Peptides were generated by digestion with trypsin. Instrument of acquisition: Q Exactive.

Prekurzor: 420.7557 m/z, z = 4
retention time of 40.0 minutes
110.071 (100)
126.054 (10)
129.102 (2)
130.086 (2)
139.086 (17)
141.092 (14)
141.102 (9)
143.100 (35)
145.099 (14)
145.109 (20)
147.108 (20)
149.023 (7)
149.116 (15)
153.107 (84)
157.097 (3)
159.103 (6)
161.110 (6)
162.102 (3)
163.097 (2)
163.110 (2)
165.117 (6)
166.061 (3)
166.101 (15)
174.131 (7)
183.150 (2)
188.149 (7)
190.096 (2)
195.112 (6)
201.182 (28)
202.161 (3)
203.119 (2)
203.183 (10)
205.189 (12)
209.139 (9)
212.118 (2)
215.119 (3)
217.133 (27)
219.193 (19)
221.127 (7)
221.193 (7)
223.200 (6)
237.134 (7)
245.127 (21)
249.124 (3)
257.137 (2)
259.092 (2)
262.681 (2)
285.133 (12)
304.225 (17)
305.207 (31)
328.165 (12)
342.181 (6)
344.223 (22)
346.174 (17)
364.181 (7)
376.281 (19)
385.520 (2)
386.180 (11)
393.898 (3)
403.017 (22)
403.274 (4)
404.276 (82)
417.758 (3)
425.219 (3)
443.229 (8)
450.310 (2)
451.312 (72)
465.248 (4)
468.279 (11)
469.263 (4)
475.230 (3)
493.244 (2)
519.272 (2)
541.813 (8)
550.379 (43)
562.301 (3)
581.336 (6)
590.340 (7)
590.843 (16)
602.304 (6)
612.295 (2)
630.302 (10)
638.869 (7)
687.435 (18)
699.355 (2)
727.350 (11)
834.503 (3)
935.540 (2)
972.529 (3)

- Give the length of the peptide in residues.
  Peptide length = 9 residues.

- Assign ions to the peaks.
  110.071 immonium H, 305.207 whole tag, 328.165 int PFT-H2O, 344.223 y3 2+, 346.174 int PFT, 376.281 a1, 386.180 int TFH, 393.898 y7 3+, 404.276 b1, 417.758 y4 2+, 451.312 y1, 468.279 y5 2+, 541.813 y6 2+, 550.379 y2, 581.336 y7-H2O 2+, 590.340 y7 2+, 638.869 y8 2+, 687.435 y3, 727.350 int PPFTFH, 834.503 y4, 935.540 y5

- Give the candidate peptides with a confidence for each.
  - [iTRAQ8plex]-VPPFTFHVK[iTRAQ8plex], 99%

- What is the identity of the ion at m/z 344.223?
  m/z 344.223 corresponds to y3 2+, i.e. the last 3 residues (HVK), charge 2+.

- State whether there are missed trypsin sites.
  There are none.